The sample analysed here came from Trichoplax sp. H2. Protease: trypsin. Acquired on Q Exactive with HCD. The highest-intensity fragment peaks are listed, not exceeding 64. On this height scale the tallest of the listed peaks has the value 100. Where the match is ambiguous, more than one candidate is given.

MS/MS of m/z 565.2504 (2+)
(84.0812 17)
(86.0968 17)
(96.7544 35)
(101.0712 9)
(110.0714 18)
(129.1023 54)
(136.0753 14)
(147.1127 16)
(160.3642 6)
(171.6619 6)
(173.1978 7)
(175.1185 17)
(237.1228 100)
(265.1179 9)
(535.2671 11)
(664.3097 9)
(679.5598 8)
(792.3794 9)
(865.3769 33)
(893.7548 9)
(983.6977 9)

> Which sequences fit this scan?
TYNSEC(cam)SLR (0.99)

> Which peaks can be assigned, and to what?
y1 at 175.1185, y4 at 535.2671, y5 at 664.3097, y7 at 865.3769, b2 at 265.1179, a2 at 237.1228, Imm-L/I at 86.0968, Imm-Y at 136.0753

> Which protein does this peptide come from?
Kazal-like domain-containing protein (TRIADDRAFT_7530, B3RRQ2, Trichoplax adhaerens), residues 113 to 121.

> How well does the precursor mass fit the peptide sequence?
Compared with the calculated m/z (565.2508), the error amounts to -0.6 ppm.

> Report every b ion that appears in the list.
b2.